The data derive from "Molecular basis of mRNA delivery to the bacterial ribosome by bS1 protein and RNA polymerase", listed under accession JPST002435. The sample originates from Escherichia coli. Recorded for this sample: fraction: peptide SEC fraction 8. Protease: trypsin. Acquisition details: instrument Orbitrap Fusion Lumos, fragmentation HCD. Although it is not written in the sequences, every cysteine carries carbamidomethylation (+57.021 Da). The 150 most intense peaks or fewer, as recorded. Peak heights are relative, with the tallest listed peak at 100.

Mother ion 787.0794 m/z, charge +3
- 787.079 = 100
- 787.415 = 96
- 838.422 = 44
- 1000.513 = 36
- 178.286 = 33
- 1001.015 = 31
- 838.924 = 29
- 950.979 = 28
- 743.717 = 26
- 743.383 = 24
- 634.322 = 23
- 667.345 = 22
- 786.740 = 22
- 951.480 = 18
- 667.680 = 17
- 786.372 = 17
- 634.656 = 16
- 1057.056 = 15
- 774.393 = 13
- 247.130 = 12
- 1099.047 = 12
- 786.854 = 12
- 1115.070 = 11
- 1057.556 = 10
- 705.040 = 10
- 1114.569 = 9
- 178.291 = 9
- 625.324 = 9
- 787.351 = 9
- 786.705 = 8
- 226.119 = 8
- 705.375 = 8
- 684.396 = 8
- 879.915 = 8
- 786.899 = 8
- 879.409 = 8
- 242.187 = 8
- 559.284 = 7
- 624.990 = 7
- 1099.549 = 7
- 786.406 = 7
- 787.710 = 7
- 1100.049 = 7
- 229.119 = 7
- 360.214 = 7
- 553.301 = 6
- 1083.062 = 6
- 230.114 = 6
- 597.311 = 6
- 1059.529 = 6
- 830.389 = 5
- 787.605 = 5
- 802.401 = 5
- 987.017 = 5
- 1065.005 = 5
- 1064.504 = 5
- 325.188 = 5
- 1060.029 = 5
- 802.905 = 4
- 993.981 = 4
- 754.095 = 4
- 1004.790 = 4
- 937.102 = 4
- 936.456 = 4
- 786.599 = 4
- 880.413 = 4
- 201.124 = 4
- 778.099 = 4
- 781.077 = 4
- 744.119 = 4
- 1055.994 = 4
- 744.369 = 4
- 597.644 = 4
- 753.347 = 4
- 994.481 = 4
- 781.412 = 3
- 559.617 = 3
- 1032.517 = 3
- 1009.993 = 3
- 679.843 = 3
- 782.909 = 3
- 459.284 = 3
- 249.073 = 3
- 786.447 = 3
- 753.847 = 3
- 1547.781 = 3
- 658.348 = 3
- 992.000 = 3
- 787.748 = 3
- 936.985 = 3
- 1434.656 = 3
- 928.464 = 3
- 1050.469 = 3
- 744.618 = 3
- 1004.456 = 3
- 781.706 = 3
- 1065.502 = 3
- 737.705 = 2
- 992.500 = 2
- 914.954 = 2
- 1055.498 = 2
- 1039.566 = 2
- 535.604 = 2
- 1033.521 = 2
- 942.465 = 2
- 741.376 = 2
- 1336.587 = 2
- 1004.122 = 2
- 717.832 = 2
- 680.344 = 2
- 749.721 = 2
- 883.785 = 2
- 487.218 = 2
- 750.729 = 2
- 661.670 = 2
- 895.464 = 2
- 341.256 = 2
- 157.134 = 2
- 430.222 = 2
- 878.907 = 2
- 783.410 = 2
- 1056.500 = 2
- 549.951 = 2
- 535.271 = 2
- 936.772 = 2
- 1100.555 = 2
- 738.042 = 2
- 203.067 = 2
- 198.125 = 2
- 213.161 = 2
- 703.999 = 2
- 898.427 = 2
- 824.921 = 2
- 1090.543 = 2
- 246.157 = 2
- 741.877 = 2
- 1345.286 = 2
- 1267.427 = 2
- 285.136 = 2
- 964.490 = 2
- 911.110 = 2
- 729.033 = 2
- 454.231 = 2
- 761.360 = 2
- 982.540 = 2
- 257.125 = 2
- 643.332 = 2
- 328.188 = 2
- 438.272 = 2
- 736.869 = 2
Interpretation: LKVYAGNE(+14.02)HNHAAQQPQVLDI (75%)
Observed mass: 2358.216 Da
Fragment assignments: 247.130 [y2]; 360.214 [y3]; 459.284 [y4]; 684.396 [y6]; 667.345 [y12^2]; 928.464 [y17^2]; 1009.993 [y18^2]; 1059.529 [y19^2]; 242.187 [b2]; 341.256 [b3]; 1547.781 [b14]; 774.393 [b14^2]; 838.422 [b15^2]; 950.979 [b17^2]; 1000.513 [b18^2]; 1057.056 [b19^2]; 1114.569 [b20^2]; 229.119 [y2-18]; 658.348 [y12-18^2]; 942.465 [b17-17^2]; 992.000 [b18-17^2]; 781.077 [parent-18^3]; 787.079 [parent^3]; 198.125 [int(QP-28)]; 213.161 [int(VL)]; 226.119 [int(QP)]; 257.125 [int(QQ)]; 325.188 [int(PQV)]; 328.188 [int(VLD)]; 438.272 [int(PQVL)]; 553.301 [int(PQVLD)]; 781.412 [parent-18^3+i]; 787.415 [parent^3+i]; 787.748 [parent^3+2i]; 838.924 [b15^2+i]; 951.480 [b17^2+i]; 992.500 [b18-17^2+i]; 1001.015 [b18^2+i]; 1057.556 [b19^2+i]; 1060.029 [y19^2+i]; 1115.070 [b20^2+i]